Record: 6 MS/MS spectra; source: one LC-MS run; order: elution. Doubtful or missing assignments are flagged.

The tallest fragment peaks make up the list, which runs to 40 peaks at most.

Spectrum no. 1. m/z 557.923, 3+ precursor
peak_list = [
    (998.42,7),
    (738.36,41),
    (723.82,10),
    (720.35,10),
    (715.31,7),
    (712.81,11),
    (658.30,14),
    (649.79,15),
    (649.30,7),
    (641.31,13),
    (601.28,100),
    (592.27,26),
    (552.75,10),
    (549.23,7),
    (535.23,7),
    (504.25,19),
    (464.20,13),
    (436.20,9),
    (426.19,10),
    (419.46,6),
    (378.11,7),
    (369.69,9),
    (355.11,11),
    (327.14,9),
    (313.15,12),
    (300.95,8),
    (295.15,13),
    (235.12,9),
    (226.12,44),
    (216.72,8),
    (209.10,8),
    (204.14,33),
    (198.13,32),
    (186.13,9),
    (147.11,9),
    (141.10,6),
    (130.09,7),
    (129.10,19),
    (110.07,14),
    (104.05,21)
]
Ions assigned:
- y12++, 601.28
- b3, 226.12
- y8, 738.36
- y2, 204.14
- a3, 198.13
- y12-H2O++, 592.27
- M immonium, 104.05
- y1-H2O, 129.10
- y6, 504.25
- y13-NH3++, 649.79
- H immonium, 110.07
- y13++, 658.30
- y7, 641.31
- internal PNDH, 464.20
- y14++, 723.82
- y11++, 552.75
- y8-H2O, 720.35
- internal PND, 327.14
- y8++, 369.69
- y1, 147.11
- internal HP, 235.12
- y2-H2O, 186.13
- internal PHGGGE, 535.23
- y14-NH3++, 715.31
- y13-H2O++, 649.30
- y1-NH3, 130.09
Shortlist:
- GS(-18.01)VMNPNDHPHGGGEGK | 0.85
Mods: dehydration on S2
Molecular formula: C68H102N24O24S
Monoisotopic mass: 1670.7220 Da
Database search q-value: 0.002

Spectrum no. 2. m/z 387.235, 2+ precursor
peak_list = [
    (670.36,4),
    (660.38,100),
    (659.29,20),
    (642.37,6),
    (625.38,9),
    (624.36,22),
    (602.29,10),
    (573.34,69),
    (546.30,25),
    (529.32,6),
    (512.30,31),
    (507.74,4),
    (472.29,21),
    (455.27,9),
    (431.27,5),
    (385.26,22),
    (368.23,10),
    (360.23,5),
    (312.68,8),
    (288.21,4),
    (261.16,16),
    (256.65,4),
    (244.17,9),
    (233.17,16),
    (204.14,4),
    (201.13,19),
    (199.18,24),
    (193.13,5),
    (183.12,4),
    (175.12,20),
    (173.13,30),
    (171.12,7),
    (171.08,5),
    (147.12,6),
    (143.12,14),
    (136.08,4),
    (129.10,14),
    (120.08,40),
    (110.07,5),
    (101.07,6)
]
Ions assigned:
- y6, 546.30
- a2, 199.18
- y3, 261.16
- y1-H2O, 129.10
- y1, 147.12
- y4, 360.23
- y5, 431.27
- y2, 204.14
Shortlist:
- IIDAVGGK isolated at M+1 | 0.90
Mods: none
Molecular formula: C34H61N9O11
Monoisotopic mass: 771.4491 Da
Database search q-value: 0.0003

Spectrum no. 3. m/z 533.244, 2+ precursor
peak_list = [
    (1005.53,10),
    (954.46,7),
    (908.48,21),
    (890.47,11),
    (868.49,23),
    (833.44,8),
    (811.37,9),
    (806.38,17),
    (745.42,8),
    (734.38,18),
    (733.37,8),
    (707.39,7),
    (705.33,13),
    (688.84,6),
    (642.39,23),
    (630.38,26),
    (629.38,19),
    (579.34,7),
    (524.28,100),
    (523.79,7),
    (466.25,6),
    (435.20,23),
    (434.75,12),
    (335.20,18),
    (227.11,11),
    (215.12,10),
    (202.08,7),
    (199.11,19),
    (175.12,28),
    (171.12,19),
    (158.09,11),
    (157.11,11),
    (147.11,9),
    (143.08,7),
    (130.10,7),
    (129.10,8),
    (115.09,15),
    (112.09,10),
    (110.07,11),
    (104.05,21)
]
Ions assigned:
- M immonium, 104.05
- y7, 806.38
- y6, 705.33
- y1, 147.11
Shortlist:
- AGMTFEQD(-18.01)GK | 0.25
- AGMTFE(-18.01)QDGK | 0.10
Positional isomers that this scan does not fully resolve.

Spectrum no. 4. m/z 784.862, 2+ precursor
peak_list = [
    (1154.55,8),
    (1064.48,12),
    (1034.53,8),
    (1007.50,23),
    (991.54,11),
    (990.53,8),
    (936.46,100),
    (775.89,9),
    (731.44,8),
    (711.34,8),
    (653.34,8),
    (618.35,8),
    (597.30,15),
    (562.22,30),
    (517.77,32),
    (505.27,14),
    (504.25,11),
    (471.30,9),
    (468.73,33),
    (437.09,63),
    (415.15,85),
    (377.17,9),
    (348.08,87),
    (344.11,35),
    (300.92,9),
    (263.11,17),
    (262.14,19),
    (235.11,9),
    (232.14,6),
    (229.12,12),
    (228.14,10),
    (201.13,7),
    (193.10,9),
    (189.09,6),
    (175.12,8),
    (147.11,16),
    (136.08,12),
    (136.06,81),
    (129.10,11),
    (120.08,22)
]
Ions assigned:
- y9, 936.46
- b4, 415.15
- b3, 344.11
- y9++, 468.73
- b5, 562.22
- y10, 1007.50
- F immonium, 120.08
- y5, 597.30
- y10++, 504.25
- y6, 711.34
- y1, 175.12
- y2, 232.14
Shortlist:
- (+27.99)-EGEAFAPGANPMHGR | 0.90
Mods: formylation on the N-terminus
Molecular formula: C66H97N21O22S
Monoisotopic mass: 1567.6838 Da
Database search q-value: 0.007

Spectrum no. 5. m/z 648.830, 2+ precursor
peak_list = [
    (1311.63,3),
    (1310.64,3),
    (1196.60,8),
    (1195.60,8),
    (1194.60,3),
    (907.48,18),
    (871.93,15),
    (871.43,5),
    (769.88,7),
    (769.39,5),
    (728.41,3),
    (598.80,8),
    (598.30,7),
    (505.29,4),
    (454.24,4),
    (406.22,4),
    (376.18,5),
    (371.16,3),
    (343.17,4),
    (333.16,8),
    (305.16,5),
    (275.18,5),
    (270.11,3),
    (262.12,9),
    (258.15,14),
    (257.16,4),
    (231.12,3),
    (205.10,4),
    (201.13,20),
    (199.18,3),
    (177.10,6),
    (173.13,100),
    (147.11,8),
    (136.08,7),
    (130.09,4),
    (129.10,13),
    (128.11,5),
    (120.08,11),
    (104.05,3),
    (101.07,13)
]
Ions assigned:
- y7, 907.48
- Y immonium, 136.08
- y7++, 454.24
- b3-H2O, 270.11
- b4-H2O, 371.16
- M immonium, 104.05
Shortlist:
- ESATPYMDLIR isolated at M+1 | 0.30
- IEYLDASETQK | 0.10
More than one peptide fits the precursor and some of the fragments.

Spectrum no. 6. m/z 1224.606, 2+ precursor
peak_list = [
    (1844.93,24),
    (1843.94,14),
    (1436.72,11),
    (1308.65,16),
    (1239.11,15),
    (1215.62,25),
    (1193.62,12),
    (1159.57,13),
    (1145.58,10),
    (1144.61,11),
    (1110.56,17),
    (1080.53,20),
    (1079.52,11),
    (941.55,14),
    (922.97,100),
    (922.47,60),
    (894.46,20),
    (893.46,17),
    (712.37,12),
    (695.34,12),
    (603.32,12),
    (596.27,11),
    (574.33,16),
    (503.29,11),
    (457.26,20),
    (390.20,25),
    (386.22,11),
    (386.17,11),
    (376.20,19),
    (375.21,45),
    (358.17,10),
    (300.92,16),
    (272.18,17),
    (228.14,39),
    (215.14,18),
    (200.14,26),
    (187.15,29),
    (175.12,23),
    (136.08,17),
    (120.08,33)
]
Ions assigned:
- F immonium, 120.08
- prec-H2O++, 1215.62
- y4, 390.20
- y6, 574.33
- b7-NH3, 695.34
- b7, 712.37
- y11, 1144.61
- y5, 503.29
- b6-NH3, 596.27
- b4, 386.17
- a4, 358.17
Shortlist:
- N(+0.98)GNVLNVFDGSWSQQNIAIAGDK | 0.40
- NGN(+0.98)VLNVFDGSWSQQNIAIAGDK | 0.15
Positional isomers that this scan does not fully resolve.

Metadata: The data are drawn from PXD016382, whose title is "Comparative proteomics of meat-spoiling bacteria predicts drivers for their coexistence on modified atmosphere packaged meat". The sample: material: bacterial cells; medium: meat simulation medium; time: exponential growth phase. Protein digestion was performed with trypsin. The instrument in this experiment was Q Exactive HF-X; ions were fragmented by HCD.